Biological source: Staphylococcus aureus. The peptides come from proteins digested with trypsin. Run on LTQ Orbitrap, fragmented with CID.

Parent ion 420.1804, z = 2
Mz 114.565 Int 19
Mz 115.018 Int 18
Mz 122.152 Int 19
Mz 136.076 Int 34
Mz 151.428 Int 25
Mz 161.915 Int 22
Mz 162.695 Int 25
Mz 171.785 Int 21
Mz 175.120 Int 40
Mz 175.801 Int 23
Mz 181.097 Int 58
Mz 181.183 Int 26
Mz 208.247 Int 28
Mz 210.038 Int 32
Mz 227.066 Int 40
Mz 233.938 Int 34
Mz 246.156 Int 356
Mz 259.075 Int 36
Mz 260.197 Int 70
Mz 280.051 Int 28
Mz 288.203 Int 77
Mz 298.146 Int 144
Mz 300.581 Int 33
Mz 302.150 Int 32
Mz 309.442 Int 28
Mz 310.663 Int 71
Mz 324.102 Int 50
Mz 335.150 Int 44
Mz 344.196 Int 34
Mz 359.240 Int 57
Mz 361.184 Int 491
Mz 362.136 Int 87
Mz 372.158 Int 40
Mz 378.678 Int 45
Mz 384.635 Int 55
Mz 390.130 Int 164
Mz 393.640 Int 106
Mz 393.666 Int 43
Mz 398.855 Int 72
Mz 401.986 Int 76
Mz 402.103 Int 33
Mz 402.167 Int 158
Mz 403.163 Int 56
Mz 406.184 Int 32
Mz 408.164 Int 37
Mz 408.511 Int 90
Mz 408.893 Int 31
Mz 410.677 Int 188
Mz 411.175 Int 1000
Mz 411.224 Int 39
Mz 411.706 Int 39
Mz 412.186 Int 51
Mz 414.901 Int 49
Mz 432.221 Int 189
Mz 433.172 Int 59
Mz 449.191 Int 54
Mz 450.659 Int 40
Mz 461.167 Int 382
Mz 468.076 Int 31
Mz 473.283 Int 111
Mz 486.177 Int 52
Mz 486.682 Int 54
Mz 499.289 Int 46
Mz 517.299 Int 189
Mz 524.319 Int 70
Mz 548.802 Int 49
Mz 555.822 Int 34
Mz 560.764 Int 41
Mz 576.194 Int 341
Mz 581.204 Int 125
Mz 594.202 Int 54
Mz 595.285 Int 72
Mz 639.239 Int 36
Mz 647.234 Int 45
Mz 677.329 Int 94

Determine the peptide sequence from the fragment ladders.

The 2+ precursor ion, m/z 420.1804, has neutral mass 838.346 Da.

y ions, from the C-terminus, starting at water plus a proton (19.018):
y1 175.120: +156.102 = R
y2 246.156: +71.036 = A
y3 361.184: +115.028 = D
y4 432.221: +71.037 = A
y5 595.285: +163.064 = Y
From the final y ion to the whole peptide (MH+): 244.07 = maybe D + E, or M(+15.99) + P; order not shown

Reading, N- to C-terminus: [gap 244.07]YADAR (unresolved stretches are given as masses).

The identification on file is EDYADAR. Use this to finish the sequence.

244.07 Da is ED, whose residues add up to 244.070.
Calculated mass 838.346 Da; observed 838.346 Da.

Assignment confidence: 0.98
Peaks accounted for:
imm. Y: 136.076
y1: 175.120
b2-H2O: 227.066
y2: 246.156
y5²⁺: 298.146
y3: 361.184
b3-H2O: 390.130
precursor-H2O²⁺: 411.175
y4: 432.221
b4-H2O: 461.167
b5-H2O: 576.194
b5: 594.202
y5: 595.285
b6-H2O: 647.234